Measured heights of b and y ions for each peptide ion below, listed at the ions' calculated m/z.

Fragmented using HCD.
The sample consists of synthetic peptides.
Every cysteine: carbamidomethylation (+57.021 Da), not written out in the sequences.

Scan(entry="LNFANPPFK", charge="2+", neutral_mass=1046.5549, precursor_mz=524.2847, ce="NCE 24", mz=[147.113, 228.134, 294.181, 375.203, 391.234, 410.721, 446.240, 467.743, 488.287, 560.283, 602.330, 673.367, 820.435, 901.457, 934.478], intensity=[4, 55, 2, 10, 4, 5, 4, 9, 46, 7, 24, 39, 100, 1, 27], assignment=["y1", "b2", "y2", "b3", "y3", "y7 2+", "b4", "y8 2+", "y4", "b5", "y5", "y6", "y7", "b8", "y8"])

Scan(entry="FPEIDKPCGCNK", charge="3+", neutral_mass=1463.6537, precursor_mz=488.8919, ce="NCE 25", mz=[245.128, 368.149, 374.171, 432.197, 489.710, 546.252, 602.760, 610.774, 659.300, 735.291], intensity=[14, 11, 4, 7, 18, 39, 7, 100, 96, 18], assignment=["b2", "y6 2+", "b3", "y7 2+", "y8 2+", "y9 2+", "b10 2+", "y10 2+", "y11 2+", "y6"])

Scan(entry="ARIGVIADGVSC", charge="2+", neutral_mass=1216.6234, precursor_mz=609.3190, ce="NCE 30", mz=[179.048, 228.146, 266.081, 341.230, 365.149, 398.737, 427.248, 497.319, 520.298, 537.197, 608.234, 610.404, 681.441, 796.468, 853.489, 952.557, 1039.589], intensity=[49, 1, 100, 2, 2, 1, 4, 8, 3, 1, 3, 12, 9, 16, 28, 53, 17], assignment=["y1", "b2", "y2", "b3", "y3", "b8 2+", "b9 2+", "b5", "b11 2+", "y5", "y6", "b6", "b7", "b8", "b9", "b10", "b11"])

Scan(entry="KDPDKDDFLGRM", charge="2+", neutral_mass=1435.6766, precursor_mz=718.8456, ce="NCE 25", mz=[244.129, 341.182, 363.181, 456.209, 491.245, 548.758, 584.304, 597.285, 623.333, 644.320, 654.798, 738.360, 814.358, 853.387, 981.482, 1096.509, 1193.562, 1308.589], intensity=[24, 3, 3, 11, 5, 3, 3, 100, 13, 5, 32, 11, 5, 11, 11, 3, 34, 3], assignment=["b2", "b3", "y3", "b4", "y8 2+", "y9 2+", "b5", "y10 2+", "y5", "b11 2+", "y11 2+", "y6", "b7", "y7", "y8", "y9", "y10", "y11"])

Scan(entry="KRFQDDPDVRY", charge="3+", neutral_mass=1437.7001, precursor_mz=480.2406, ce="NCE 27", mz=[182.081, 280.669, 325.169, 338.182, 382.682, 395.696, 437.251, 444.222, 501.736, 551.270, 552.278, 560.330, 629.320, 649.330, 655.810, 675.357, 764.357, 790.384, 879.384], intensity=[7, 2, 53, 16, 3, 97, 55, 3, 30, 5, 20, 3, 1, 100, 6, 7, 9, 22, 4], assignment=["y1", "b4 2+", "y5 2+", "y2", "y6 2+", "b6 2+", "y3", "b7 2+", "b8 2+", "b9 2+", "y4", "b4", "b10 2+", "y5", "y10 2+", "b5", "y6", "b6", "y7"])

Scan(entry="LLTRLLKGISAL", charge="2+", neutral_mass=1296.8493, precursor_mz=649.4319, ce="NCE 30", mz=[132.102, 203.139, 227.175, 290.171, 448.308, 460.277, 484.324, 504.850, 548.366, 583.885, 588.372, 592.890, 597.408, 710.492, 838.587, 895.609, 1008.693], intensity=[38, 25, 38, 38, 38, 12, 25, 50, 38, 62, 25, 62, 25, 100, 100, 38, 62], assignment=["y1", "y2", "b2", "y3", "b8 2+", "y5", "b4", "b9 2+", "b10 2+", "b11 2+", "y6", "y11 2+", "b5", "b6", "b7", "b8", "b9"])